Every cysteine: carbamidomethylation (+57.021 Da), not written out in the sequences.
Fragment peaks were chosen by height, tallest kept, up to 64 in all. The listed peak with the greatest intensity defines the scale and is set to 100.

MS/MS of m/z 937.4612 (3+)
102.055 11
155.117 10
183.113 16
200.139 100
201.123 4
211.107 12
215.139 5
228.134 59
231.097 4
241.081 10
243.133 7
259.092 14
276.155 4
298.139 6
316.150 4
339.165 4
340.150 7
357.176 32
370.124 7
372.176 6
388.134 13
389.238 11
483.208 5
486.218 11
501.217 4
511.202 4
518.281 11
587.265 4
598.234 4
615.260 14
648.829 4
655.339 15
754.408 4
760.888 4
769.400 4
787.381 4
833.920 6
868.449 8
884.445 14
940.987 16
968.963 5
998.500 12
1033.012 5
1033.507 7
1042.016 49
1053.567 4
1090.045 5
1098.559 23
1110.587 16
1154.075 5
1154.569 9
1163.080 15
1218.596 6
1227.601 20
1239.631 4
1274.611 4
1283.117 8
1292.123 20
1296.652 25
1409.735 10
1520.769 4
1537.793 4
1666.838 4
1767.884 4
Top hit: NLQ[Deamidated]EEISDLTEQLGEGGKNVHELEK (confidence 0.99)
Modified residues: deamidation on Q3
Chemical formula: C118H192N32O47
Monoisotopic mass: 2809.3618 Da
Precursor error: +0.0 ppm
Intensity explained: 96%
Bond coverage: 21 of 24
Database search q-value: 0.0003
Protein: Myosin-6 (MYH6, P13533)
Organism: Homo sapiens
Measured neutral mass: 2809.362 Da
Fragment annotation:
| m/z | ion |
|---|---|
| 276.155 | y2 |
| 389.238 | y3 |
| 518.281 | y4 |
| 655.339 | y5 |
| 754.408 | y6 |
| 868.449 | y7 |
| 1053.567 | y9 |
| 1110.587 | y10 |
| 1239.631 | y11 |
| 1296.652 | y12 |
| 648.829 | y12^2 |
| 1409.735 | y13 |
| 1537.793 | y14 |
| 769.400 | y14^2 |
| 1666.838 | y15 |
| 833.920 | y15^2 |
| 1767.884 | y16 |
| 884.445 | y16^2 |
| 940.987 | y17^2 |
| 998.500 | y18^2 |
| 1042.016 | y19^2 |
| 1098.559 | y20^2 |
| 1163.080 | y21^2 |
| 1227.601 | y22^2 |
| 1292.123 | y23^2 |
| 228.134 | b2 |
| 357.176 | b3 |
| 486.218 | b4 |
| 615.260 | b5 |
| 1520.769 | y14-NH3 |
| 760.888 | y14-NH3^2 |
| 1033.012 | y19-H2O^2 |
| 1033.507 | y19-NH3^2 |
| 1090.045 | y20-NH3^2 |
| 1154.075 | y21-H2O^2 |
| 1154.569 | y21-NH3^2 |
| 1218.596 | y22-H2O^2 |
| 1283.117 | y23-H2O^2 |
| 211.107 | b2-NH3 |
| 339.165 | b3-H2O |
| 340.150 | b3-NH3 |
| 598.234 | b5-NH3 |
| 200.139 | a2 |
| 587.265 | a5 |
| 183.113 | internal-IS-H2O |
| 201.123 | internal-IS |
| 215.139 | internal-LT |
| 231.097 | internal-TE |
| 241.081 | internal-Q[Deamidated]E-H2O |
| 243.133 | internal-LQ[Deamidated] |
| 259.092 | internal-Q[Deamidated]E |
| 298.139 | internal-ISD-H2O |
| 316.150 | internal-ISD |
| 370.124 | internal-Q[Deamidated]EE-H2O |
| 372.176 | internal-LQ[Deamidated]E |
| 388.134 | internal-Q[Deamidated]EE |
| 501.217 | internal-LQ[Deamidated]EE |
| 102.055 | immonium E |

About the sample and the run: Biological source: Homo sapiens. Conditions of this sample: material: right atrium biopsy; clinical group: mitral valve regurgitation; fraction: 2. Digestion protease: trypsin. Acquisition details: instrument Q Exactive, fragmentation HCD.